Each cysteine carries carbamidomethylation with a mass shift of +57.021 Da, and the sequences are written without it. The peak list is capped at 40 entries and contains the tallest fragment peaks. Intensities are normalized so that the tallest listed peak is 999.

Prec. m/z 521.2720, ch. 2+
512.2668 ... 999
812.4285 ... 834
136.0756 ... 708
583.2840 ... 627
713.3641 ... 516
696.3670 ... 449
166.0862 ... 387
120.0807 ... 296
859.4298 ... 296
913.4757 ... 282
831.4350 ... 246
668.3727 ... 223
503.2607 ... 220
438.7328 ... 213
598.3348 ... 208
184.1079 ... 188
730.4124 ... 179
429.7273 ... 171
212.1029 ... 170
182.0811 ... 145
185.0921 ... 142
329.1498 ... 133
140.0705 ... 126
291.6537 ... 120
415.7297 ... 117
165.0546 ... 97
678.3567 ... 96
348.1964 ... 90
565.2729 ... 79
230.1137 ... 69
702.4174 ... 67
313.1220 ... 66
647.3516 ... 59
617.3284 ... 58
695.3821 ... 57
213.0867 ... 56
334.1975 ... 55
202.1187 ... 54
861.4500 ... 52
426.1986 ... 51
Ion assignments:
- immonium F, 120.0807
- immonium Y, 136.0756
- y1, 166.0862
- a2, 202.1187
- b2-H2O, 212.1029
- b2-NH3, 213.0867
- b2, 230.1137
- b5-H2O++, 291.6537
- y2, 329.1498
- b6-H2O++, 348.1964
- b4-H2O, 426.1986
- b7-H2O++, 429.7273
- b7++, 438.7328
- precursor-H2O++, 512.2668
- b5-NH3, 583.2840
- y4, 598.3348
- b6-H2O, 695.3821
- b6-NH3, 696.3670
- y5, 713.3641
- y6, 812.4285
- b7-NH3, 859.4298
- y7, 913.4757
Likeliest peptide: QTVDRLYF, 99%
Mods: none
Theoretical neutral mass: 1040.5291 Da
Matched intensity: 75%
Cleavages seen: 6 of 7
Source protein: Protein kinase C alpha type (PRKCA, P17252)
Neutral mass: 1040.529 Da
Order taken from the database: R5-L6

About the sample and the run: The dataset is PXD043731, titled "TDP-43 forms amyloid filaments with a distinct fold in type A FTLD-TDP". Sampled organism(s): Homo sapiens. Proteins were digested with chymotrypsin. Instrument = Orbitrap Eclipse; fragmentation = HCD.